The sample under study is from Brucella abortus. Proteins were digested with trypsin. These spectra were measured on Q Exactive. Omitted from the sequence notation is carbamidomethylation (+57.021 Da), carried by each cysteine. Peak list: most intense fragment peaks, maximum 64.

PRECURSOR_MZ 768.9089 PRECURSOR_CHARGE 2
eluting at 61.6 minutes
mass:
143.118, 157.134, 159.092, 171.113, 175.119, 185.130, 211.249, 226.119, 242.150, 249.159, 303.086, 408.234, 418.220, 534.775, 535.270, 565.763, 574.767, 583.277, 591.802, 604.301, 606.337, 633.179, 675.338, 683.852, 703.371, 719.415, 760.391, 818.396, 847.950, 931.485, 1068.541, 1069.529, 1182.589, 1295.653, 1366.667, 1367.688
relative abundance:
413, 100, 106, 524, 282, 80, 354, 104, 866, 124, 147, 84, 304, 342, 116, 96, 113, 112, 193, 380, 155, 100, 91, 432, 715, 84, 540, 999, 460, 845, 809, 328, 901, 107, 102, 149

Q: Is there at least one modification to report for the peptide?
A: None.

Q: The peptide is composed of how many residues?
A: Peptide length = 13 residues.

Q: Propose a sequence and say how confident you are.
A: AVALNHIDVWGWR (prob. 99%)

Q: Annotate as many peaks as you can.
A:
143.118 → a2+
157.134 → internal AL-CO
159.092 → imm(W)
171.113 → b2+
175.119 → y1+
185.130 → internal AL
242.150 → b3+
418.220 → y3+
534.775 → y8++
583.277 → y9-NH3++
591.802 → y9++
604.301 → y4+
606.337 → b6+
675.338 → y11-NH3++
683.852 → y11++
703.371 → y5+
719.415 → b7+
760.391 → p-NH3++
818.396 → y6+
931.485 → y7+
1068.541 → y8+
1182.589 → y9+
1295.653 → y10+

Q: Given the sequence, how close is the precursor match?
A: m/z calculated: 768.9071. Resulting error: +2.3 ppm.

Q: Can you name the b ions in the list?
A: b2, b3, b6 and b7.

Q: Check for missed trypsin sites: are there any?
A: No missed sites.